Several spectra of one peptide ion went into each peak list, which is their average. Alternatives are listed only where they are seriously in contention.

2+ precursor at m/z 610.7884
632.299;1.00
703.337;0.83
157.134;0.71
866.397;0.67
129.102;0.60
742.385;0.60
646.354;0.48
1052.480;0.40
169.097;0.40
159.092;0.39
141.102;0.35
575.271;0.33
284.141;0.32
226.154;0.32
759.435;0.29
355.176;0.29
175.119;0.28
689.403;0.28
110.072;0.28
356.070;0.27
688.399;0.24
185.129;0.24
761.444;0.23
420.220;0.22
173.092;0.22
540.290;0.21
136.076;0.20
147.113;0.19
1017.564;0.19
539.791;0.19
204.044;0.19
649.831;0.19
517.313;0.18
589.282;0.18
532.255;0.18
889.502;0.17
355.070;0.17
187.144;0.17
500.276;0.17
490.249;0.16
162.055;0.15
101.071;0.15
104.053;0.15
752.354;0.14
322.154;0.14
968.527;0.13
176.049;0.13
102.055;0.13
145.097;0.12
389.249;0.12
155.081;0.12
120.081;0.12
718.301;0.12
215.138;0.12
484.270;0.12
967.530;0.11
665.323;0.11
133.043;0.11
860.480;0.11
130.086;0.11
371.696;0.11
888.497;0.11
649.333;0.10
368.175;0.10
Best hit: APWYAPDASSR
Confidence in the match: confident, 99%
Also possible: -
Mods: none | Formula: C55H77N15O17 | Bond coverage: 7 of 10
Labelled peaks: 136.08: Y immonium | 141.10: a(2) | 159.09: W immonium | 169.10: b(2) | 175.12: y(1) | 355.18: b(3) | 420.22: y(4) | 575.27: y(10)^2+ | 589.28: b(5) | 632.30: y(6) | 703.34: y(7) | 866.40: y(8) | 1052.48: y(9)

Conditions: The origin of the sample is Escherichia coli. Tandem mass spectra were obtained by HCD.